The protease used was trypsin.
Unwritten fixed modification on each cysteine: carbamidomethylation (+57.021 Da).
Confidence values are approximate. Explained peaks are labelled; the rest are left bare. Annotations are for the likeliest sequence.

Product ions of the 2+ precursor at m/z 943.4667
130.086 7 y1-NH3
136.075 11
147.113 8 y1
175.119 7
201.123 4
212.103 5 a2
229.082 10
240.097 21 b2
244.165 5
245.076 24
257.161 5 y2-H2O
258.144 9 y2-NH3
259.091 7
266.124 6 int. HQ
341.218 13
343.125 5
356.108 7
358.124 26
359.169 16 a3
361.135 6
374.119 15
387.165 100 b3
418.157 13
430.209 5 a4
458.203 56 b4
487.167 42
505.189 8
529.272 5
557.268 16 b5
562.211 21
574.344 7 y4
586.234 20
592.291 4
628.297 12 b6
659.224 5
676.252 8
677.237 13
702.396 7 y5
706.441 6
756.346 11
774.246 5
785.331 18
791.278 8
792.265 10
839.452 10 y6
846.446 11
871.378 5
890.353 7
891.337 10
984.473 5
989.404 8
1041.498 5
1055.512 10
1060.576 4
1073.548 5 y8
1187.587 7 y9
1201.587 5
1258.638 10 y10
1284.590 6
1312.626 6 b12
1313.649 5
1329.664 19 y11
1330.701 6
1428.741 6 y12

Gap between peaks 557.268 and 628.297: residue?
The gap equals 71.029 and corresponds to alanine (A), which has a residue mass of 71.037.

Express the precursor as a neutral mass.
Applying (m/z − 1.00728) × 2 yields 1884.919 Da.

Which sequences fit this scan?
(pyro)-QQFAVAANSFHQWLQK
Reliability: 0.99
Other contenders: none

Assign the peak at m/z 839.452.
The annotation at m/z 839.452 is y6, which stands for the last 6 residues (HQWLQK), charge 1+.